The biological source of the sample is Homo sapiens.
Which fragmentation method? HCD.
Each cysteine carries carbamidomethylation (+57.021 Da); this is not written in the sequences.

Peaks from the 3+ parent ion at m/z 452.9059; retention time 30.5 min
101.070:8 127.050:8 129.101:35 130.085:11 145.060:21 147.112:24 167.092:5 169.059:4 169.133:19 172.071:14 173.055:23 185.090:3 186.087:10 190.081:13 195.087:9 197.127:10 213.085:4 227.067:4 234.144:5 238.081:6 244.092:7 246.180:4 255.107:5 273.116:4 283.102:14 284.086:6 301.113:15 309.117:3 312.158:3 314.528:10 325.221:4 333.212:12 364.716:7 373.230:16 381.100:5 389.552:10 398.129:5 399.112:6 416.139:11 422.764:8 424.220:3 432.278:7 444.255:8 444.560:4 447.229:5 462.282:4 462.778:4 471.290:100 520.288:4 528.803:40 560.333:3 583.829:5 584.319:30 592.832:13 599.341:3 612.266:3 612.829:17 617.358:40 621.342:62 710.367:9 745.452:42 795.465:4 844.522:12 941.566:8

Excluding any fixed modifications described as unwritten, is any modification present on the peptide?
Yes, modified as follows: deamidation on N1.

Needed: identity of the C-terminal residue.
The residue is lysine (K).

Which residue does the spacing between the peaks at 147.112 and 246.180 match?
The peaks are 99.068 apart, matching valine (V) with residue mass 99.068.

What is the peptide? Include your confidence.
- N(+0.98)GQDPVKGQVSVK [0.99]

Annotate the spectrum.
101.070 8 immonium Q
127.050 8 unassigned
129.101 35 y1-H2O
130.085 11 y1-NH3
145.060 21 a2
147.112 24 y1
167.092 5 unassigned
169.059 4 unassigned
169.133 19 int(PV-CO)
172.071 14 unassigned
173.055 23 b2
185.090 3 int(DP-CO)
186.087 10 int(GQ)
190.081 13 unassigned
195.087 9 unassigned
197.127 10 int(PV)
213.085 4 int(DP)
227.067 4 unassigned
234.144 5 unassigned
238.081 6 unassigned
244.092 7 int(QD)
246.180 4 y2
255.107 5 unassigned
273.116 4 a3
283.102 14 b3-H2O
284.086 6 b3-NH3
301.113 15 b3
309.117 3 unassigned
312.158 3 unassigned
314.528 10 unassigned
325.221 4 int(PVK)
333.212 12 y3
364.716 7 y7-NH3++
373.230 16 y7++
381.100 5 unassigned
389.552 10 unassigned
398.129 5 b4-H2O
399.112 6 b4-NH3
416.139 11 b4
422.764 8 y8++
424.220 3 unassigned
432.278 7 y4
444.255 8 unassigned
444.560 4 unassigned
447.229 5 p-NH3+++
462.282 4 y9-H2O++
462.778 4 y9-NH3++
471.290 100 y9++
520.288 4 y10-NH3++
528.803 40 y10++
560.333 3 y5
583.829 5 y11-H2O++
584.319 30 y11-NH3++
592.832 13 y11++
599.341 3 unassigned
612.266 3 unassigned
612.829 17 y12-NH3++
617.358 40 y6
621.342 62 y12++
710.367 9 unassigned
745.452 42 y7
795.465 4 unassigned
844.522 12 y8
941.566 8 y9

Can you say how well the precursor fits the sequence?
A theoretical m/z of 452.9088 puts the error at -6.3 ppm.

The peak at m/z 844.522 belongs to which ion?
Assignment for m/z 844.522: y8, i.e. the last 8 residues (VKGQVSVK), charge 1+.

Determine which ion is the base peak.
What appears at m/z 471.290 is y9++, namely the last 9 residues (PVKGQVSVK), charge 2+.

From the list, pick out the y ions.
y1, y2, y3, y4, y5, y6, y7, y8, y9, y10, y11 and y12.